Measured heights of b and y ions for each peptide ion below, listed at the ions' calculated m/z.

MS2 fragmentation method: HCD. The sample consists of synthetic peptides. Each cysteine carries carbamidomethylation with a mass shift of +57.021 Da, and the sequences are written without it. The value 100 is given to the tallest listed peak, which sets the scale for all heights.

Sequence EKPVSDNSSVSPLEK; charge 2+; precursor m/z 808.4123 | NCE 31
147.11 14 y1
258.14 13 b2
276.16 16 y2
355.20 2 b3
389.24 6 y3
454.27 6 b4
486.29 81 y4
541.30 2 b5
573.32 58 y5
656.33 3 b6
670.84 6 b13++
672.39 10 y6
679.84 44 y13++
759.42 22 y7
846.46 23 y8
960.50 30 y9
1075.53 36 y10
1162.56 100 y11
1261.63 16 y12
1358.68 5 y13

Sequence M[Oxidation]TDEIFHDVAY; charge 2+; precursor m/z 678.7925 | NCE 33
182.08 100 y1
249.09 28 b2
253.12 31 y2
352.19 16 y3
364.12 6 b3
445.69 3 b7++
493.16 10 b4
503.20 30 b8++
604.27 14 y5
606.24 7 b5
751.34 6 y6
753.31 4 b6
864.43 4 y7
890.37 5 b7
993.47 4 y8
1005.40 18 b8
1104.47 10 b9
1108.49 8 y9
1175.50 6 b10

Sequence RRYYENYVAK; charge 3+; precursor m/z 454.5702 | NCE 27
147.11 39 y1
157.11 2 b2++
218.15 27 y2
238.64 1 b3++
297.67 1 y5++
313.21 1 b2
317.22 2 y3
320.17 1 b4++
362.19 1 y6++
384.69 6 b5++
441.71 40 b6++
480.28 1 y4
523.25 96 b7++
572.78 100 b8++
608.30 90 b9++
723.37 1 y6
882.42 1 b6
886.43 1 y7
1045.48 2 b7
1049.49 1 y8
1144.55 1 b8

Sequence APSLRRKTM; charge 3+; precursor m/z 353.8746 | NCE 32
150.06 6 y1
169.10 2 b2
251.11 5 y2
341.21 2 b6++
346.21 2 y5++
379.20 2 y3
402.75 8 y6++
405.26 2 b7++
446.26 100 y7++
494.79 98 y8++
535.30 3 y4
681.42 1 b6

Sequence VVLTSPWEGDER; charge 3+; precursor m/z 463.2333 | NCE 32
175.12 23 y1
199.14 23 b2
304.16 100 y2
444.70 18 y7++
476.21 72 y4
500.31 3 b5
597.36 3 b6
605.25 81 y5
791.33 28 y6
888.38 18 y7
975.42 2 y8

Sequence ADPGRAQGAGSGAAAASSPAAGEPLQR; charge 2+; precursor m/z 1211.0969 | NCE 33
175.12 1 y1
513.31 5 y4
699.38 1 y6
770.42 1 y7
861.91 1 b21++
938.51 1 y9
1025.54 1 y10
1112.57 1 y11
1118.06 100 y25++
1167.55 1 b14
1183.61 1 y12
1254.64 1 y13
1325.68 1 y14
1483.69 1 b18
1597.79 1 y18
1722.82 2 b21
1725.85 1 y20
1908.88 1 b23
1924.95 1 y22

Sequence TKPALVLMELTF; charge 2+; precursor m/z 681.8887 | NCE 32
166.09 63 y1
230.15 40 b2
267.13 100 y2
305.70 1 b6++
380.22 5 y3
427.76 5 b8++
492.28 9 b9++
509.26 2 y4
511.32 8 b5
548.83 2 b10++
599.35 2 b11++
610.39 20 b6
723.48 26 b7
854.52 20 b8
965.54 5 y8
983.56 63 b9
1096.64 27 b10
1133.63 1 y10
1197.69 6 b11

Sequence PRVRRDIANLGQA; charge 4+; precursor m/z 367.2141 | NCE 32
254.16 1 b2
260.82 16 b6+++
298.52 4 b7+++
322.20 8 b8+++
333.22 4 b5++
360.21 100 b9+++
390.73 7 b6++
397.91 9 b10+++
416.91 15 b11+++
447.28 2 b7++
459.60 1 b12+++
482.79 7 b8++
539.82 75 b9++
596.36 2 b10++
624.87 5 b11++

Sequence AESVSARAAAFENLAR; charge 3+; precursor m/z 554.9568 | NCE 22
175.12 1 y1
201.09 33 b2
237.15 1 y4++
246.16 2 y2
288.12 6 b3
301.67 1 y5++
359.24 1 y3
375.20 5 y6++
386.70 1 b8++
387.19 2 b4
410.72 1 y7++
422.22 2 b9++
446.24 1 y8++
457.74 2 b10++
473.28 5 y4
474.22 1 b5
531.27 3 b11++
545.26 1 b6
559.81 1 y10++
595.33 6 y11++
602.33 6 y5
638.84 36 y12++
688.38 14 y13++
701.36 1 b7
709.36 1 b14++
731.89 100 y14++
749.39 4 y6
796.41 3 y15++
820.43 3 y7
843.43 1 b9
914.47 2 b10
962.51 1 y9

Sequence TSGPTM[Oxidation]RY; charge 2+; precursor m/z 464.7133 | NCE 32
182.08 4 y1
189.09 34 b2
246.11 1 b3
293.64 3 y4++
338.18 8 y2
342.16 100 y5++
343.16 1 b4
370.67 36 y6++
374.18 1 b7++
414.19 10 y7++
485.22 20 y3
586.27 54 y4
683.32 43 y5
740.34 81 y6
827.37 21 y7

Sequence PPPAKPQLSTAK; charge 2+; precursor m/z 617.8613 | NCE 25
147.11 2 y1
195.11 10 b2
218.15 1 y2
319.20 1 y3
363.20 2 b4
406.23 1 y4
436.76 1 y8++
491.30 5 b5
509.29 1 b10++
520.81 35 y10++
544.81 4 b11++
569.33 100 y11++
744.43 13 y7
829.49 1 b8
872.52 2 y8
916.53 1 b9
943.56 2 y9
1017.57 1 b10
1040.61 33 y10
1088.61 1 b11
1137.66 5 y11

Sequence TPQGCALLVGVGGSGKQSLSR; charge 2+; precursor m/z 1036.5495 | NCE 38
175.12 18 y1
199.11 14 b2
327.17 8 b3
615.26 14 b6
728.34 11 b7
919.50 13 y9
976.52 40 y10
1075.59 13 y11
1132.61 100 y12
1231.68 58 y13
1344.76 40 y14
1528.88 12 y16
1745.93 9 y18
1873.99 9 y19